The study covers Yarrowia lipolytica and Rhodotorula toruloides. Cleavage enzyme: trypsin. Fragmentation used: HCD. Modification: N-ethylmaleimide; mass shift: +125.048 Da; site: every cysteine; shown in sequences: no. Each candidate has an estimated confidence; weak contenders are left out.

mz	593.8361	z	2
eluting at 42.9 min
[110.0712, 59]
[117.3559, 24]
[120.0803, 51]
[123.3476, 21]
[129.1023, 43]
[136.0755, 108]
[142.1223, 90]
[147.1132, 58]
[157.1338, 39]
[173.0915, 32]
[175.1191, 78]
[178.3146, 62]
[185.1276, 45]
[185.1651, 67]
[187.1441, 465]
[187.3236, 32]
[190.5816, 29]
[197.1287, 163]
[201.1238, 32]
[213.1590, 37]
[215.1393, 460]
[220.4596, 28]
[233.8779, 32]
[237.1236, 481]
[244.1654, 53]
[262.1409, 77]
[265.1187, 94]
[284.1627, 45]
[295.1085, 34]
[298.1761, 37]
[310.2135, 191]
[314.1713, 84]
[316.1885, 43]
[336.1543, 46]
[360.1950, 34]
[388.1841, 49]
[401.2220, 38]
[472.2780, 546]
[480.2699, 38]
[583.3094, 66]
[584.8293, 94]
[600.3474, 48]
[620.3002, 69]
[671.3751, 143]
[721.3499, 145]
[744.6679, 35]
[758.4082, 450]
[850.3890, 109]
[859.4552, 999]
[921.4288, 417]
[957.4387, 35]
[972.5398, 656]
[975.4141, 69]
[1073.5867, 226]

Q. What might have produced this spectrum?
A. ITITSAQPLDK (confidence 99%)

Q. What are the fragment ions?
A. [(859.4552, "y8"), (972.5398, "y9"), (472.2780, "y4"), (187.1441, "a2"), (215.1393, "b2"), (758.4082, "y7"), (1073.5867, "y10"), (310.2135, "b3-18"), (197.1287, "b2-18"), (671.3751, "y6"), (584.8293, "precursor-18^2"), (262.1409, "y2"), (583.3094, "y5-17"), (147.1132, "y1"), (388.1841, "int TSAQ"), (129.1023, "y1-18"), (316.1885, "int TIT"), (298.1761, "int TIT-18")]

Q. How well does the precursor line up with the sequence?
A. The error is -2.4 ppm relative to the theoretical m/z of 593.8375.

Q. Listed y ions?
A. y1, y2, y4, y6, y7, y8, y9 and y10.

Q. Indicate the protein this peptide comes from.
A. ATP synthase subunit 5, mitochondrial (Rt10032_c04g1797, A0A511KBM6, Rhodotorula toruloides), residues 138 to 148 (not unique: other genes encoding it, 2).